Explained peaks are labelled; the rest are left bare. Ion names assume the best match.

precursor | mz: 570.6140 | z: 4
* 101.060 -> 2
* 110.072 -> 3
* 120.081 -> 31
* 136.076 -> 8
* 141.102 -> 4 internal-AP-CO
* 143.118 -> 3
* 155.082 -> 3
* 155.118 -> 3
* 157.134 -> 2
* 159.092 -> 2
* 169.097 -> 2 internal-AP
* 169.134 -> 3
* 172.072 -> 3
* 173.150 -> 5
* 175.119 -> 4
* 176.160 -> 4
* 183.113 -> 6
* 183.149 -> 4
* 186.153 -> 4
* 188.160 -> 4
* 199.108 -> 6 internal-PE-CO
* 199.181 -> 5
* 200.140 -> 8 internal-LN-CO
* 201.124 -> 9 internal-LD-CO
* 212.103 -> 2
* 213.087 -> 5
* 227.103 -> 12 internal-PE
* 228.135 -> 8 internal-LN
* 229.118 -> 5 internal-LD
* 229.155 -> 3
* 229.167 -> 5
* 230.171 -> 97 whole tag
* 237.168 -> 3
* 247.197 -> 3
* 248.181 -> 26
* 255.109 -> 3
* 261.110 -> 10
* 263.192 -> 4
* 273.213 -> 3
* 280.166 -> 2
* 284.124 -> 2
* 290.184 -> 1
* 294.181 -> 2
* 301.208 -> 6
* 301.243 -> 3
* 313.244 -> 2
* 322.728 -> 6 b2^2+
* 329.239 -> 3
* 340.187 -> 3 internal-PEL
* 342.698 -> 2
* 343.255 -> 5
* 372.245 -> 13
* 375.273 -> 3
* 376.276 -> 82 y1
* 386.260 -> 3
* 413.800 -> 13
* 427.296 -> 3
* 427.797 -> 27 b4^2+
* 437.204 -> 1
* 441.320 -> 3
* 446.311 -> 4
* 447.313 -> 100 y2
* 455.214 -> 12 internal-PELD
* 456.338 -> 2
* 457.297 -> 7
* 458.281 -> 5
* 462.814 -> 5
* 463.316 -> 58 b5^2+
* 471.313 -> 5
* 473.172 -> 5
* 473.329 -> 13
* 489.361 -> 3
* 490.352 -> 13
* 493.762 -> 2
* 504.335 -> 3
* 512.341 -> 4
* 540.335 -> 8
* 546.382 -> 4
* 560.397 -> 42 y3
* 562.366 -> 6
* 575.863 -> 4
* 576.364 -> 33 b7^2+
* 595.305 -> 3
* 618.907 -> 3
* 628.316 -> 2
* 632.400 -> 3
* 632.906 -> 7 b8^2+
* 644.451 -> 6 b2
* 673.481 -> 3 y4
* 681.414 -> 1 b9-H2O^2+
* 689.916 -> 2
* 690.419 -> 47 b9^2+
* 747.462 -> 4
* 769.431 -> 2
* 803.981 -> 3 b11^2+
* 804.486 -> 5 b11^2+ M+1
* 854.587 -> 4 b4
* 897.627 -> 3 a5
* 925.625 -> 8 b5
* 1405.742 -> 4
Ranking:
1. [+229.1629]-GK[+229.1629]PLAPELDLNIIAK[+229.1629]	near certain, 99%
Elemental formula: C97[13C]12H186N21[15N]3O27
Calculated monoisotopic mass: 2278.4233 Da
Matched intensity: 64%
Bonds covered: 10 of 14
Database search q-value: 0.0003
Stretches of unproven order: G1-K2, P3-L4, P6-E7, L10-N11

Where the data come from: Sample from Emiliania huxleyi. Cells sonicated in SDS buffer, FASP/on-filter tryptic digest, TMT labelling, C18 desalting; nanoLC (EASY-nLC 1000, C18, 4 h gradient) on Q Exactive HF. enzyme=trypsin. Instrument = Q Exactive HF; fragmentation = HCD.